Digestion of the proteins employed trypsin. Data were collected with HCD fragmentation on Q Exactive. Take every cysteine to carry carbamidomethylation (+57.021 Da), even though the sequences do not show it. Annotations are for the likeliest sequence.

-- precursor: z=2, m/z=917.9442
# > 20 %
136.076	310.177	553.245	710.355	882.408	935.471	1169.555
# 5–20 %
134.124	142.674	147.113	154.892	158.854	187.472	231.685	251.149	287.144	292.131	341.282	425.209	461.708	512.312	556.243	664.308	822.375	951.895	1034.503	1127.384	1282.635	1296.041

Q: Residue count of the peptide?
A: Length: 15 residues.

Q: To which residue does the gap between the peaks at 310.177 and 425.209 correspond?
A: Observed 115.032, residue mass 115.027, matched to aspartate (D).

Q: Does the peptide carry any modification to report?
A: Yes, the peptide carries acetylation on the N-terminus.

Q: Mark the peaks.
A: 147.11 is y1 +K; 310.18 is y2 +Y; 425.21 is y3 +D; 556.24 is y4 +M; 882.41 is y7 +PTQ; 1169.56 is y10 +SSL; 1282.64 is y11 +L; 710.36 is y12++ +H; 287.14 is b2 +(ac)-ML; 553.25 is b4 +EH; 822.38 is b7-H2O; 935.47 is b8-H2O; 251.15 is int(HL); 136.08 is imm. Y

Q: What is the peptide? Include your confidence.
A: (ac)-MLEHLSSLPTQMDYK
P(correct): 0.99

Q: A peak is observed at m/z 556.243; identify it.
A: The signal at m/z 556.243 is annotated y4: the last 4 residues (MDYK), charge 1+.